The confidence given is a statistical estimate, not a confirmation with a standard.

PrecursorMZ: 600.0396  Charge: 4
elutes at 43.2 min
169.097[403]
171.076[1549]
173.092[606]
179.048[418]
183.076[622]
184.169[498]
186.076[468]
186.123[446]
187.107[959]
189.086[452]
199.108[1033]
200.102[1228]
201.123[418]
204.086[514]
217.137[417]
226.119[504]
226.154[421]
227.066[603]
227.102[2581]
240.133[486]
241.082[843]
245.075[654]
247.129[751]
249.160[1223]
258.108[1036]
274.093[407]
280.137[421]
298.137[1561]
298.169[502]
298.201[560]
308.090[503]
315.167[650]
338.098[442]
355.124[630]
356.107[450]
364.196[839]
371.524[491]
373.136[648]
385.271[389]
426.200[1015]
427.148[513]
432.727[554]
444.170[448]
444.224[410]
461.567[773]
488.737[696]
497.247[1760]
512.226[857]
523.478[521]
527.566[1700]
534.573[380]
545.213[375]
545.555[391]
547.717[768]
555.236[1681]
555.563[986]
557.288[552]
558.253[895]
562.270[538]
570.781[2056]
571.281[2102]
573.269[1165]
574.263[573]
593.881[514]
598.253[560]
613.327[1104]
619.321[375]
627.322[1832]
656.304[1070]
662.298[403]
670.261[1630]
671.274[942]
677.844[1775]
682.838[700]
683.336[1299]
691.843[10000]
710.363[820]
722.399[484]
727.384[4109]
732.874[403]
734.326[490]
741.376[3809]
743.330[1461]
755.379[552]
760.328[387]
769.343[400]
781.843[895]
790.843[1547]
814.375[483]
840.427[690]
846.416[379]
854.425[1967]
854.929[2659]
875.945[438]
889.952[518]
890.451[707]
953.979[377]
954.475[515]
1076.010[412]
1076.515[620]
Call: LRREGDHEFLEVPEAQEDVE
Confidence in the match: confident
Close rivals: none in contention
Modified residues: none | Monoisotopic mass: 2396.1244 Da | Error: +2.0 ppm | Backbone bonds with an ion: 11 of 19 | Protein: Alpha-1B-glycoprotein (A1BG, P04217) | Position in protein: 150-169 | Order not shown by the fragments: L1-D6, P13-E14, E17-D18, V19-E20
Peak assignments: 247.129 -> y(2)+ | 298.137 -> int. PEA | 298.169 -> b(5)-NH3++ | 355.124 -> int. QED-H2O | 364.196 -> b(6)++ | 373.136 -> int. QED | 426.200 -> int. PEAQ | 432.727 -> b(7)++ | 444.170 -> int. AQED | 461.567 -> b(11)+++ | 488.737 -> b(8)-NH3++ | 497.247 -> b(8)++ | 562.270 -> b(9)-NH3++ | 570.781 -> b(9)++ | 571.281 -> b(9)++ isotope | 627.322 -> b(10)++ | 682.838 -> b(11)-H2O++ | 683.336 -> b(11)-NH3++ | 691.843 -> b(11)++ | 710.363 -> b(6)-NH3+ | 727.384 -> b(6)+ | 732.874 -> b(12)-NH3++ | 741.376 -> b(12)++ | 854.425 -> b(14)++ | 854.929 -> b(14)++ isotope | 889.952 -> b(15)++ | 890.451 -> b(15)++ isotope | 953.979 -> b(16)++ | 954.475 -> b(16)++ isotope | 1076.010 -> b(18)++ | 1076.515 -> b(18)++ isotope

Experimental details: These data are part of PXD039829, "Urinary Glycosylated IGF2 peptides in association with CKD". The sample derives from Homo sapiens. Urine diluted with urea/NH4OH/SDS, 20 kDa ultrafiltration, PD-10 desalting, lyophilised, reconstituted in water; CE-MS/MS on Orbitrap Velos, positive mode, HCD top 20. Sample conditions: material: urine; method: CE-MS/MS, Orbitrap Velos, positive mode, HCD. Note that the peptides were measured with no protease digestion.